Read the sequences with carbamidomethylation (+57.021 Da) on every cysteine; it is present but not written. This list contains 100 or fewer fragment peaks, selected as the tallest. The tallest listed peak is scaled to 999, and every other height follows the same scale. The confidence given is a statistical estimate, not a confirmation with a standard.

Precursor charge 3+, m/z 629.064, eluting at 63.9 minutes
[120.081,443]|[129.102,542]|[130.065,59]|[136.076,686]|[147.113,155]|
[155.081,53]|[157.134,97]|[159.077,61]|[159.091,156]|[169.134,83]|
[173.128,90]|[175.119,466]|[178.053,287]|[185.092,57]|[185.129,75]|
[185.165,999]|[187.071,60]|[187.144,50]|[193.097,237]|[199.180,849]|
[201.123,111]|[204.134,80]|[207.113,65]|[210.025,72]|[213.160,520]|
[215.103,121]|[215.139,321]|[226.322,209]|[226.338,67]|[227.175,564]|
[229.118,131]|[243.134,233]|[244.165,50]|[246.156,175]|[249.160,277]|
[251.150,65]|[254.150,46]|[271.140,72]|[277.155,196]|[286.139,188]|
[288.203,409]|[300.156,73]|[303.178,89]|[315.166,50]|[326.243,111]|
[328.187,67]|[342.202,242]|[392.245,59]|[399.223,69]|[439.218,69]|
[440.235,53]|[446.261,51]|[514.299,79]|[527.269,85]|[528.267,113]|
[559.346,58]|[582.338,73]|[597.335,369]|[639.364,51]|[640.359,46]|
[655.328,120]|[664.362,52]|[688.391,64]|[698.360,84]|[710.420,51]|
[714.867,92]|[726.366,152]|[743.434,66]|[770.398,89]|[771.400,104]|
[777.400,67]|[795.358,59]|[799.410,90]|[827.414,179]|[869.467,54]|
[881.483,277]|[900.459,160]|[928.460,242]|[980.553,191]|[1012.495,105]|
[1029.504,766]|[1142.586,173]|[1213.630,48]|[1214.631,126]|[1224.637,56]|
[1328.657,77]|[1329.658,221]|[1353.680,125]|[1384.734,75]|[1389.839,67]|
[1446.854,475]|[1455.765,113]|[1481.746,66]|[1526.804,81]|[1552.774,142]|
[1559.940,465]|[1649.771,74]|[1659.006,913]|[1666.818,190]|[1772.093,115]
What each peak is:
175.119 y1 +R
288.203 y2 +L
582.338 y10²⁺
1389.839 y12 +LL
1446.854 y13 +G
1559.940 y14 +L
1659.006 y15 +V
1772.093 y16 +I
227.175 b2 +II
326.243 b3 +V
199.180 a2
315.166 int(GEK)
Ranked matches:
1. IIVLGLLPRGEKPNPLR (confidence 99%)
PTMs: none
Calculated mass: 1884.1673 Da
Bonds covered: 8 of 16
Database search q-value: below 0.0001
Order taken from the database: P8-P15
Further peaks fit a co-eluting peptide: IVEIVDAITTTAQSHQR, charge 3, m/z 628.01; its peaks: b2 213.160, y2 303.178, b3 342.202, y3 440.235, y4 527.269, y5 655.328, y6 726.366, y7 827.414, y8 928.460, y9 1029.504, y10 1142.586, y11 1213.630, y12 1328.657

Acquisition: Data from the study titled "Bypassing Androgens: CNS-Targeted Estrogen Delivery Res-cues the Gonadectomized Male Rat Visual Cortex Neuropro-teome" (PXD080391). Organism of origin: Rattus norvegicus. The sample: strain: Brown Norway; material: visual cortex; treatment: orchiectomy. The protein sample was treated with trypsin for digestion. The instrument was Orbitrap Exploris 480.